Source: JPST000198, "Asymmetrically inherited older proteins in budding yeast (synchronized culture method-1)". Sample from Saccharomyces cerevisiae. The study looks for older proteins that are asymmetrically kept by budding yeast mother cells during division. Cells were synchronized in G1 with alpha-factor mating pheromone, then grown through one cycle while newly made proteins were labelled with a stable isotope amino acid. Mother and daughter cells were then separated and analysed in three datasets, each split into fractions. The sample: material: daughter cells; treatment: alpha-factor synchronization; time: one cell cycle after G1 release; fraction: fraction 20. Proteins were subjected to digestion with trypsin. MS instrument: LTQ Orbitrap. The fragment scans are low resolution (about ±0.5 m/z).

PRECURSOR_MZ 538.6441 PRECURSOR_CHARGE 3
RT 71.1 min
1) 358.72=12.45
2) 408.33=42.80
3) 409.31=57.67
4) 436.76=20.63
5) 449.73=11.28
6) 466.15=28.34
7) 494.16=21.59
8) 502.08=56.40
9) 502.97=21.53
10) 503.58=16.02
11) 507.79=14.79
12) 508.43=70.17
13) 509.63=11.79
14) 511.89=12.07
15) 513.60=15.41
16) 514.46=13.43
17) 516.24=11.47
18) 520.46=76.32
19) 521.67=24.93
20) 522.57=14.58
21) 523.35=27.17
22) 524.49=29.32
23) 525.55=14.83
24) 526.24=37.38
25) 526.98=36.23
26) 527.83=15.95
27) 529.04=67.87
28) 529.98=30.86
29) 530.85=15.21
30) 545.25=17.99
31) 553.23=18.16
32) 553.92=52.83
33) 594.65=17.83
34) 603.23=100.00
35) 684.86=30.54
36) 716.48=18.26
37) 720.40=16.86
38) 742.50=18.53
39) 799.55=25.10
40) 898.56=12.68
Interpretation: NR[Label:13C(6)]PTLQVGDLVYAR[Label:13C(6)] [leaning]
Observed mass: 1612.910 Da
Fragment assignments: 358.72 b6²⁺, 408.33 b7²⁺, 436.76 b8²⁺, 449.73 y8²⁺, 716.48 b6, 742.50 y6, 799.55 y7, 898.56 y8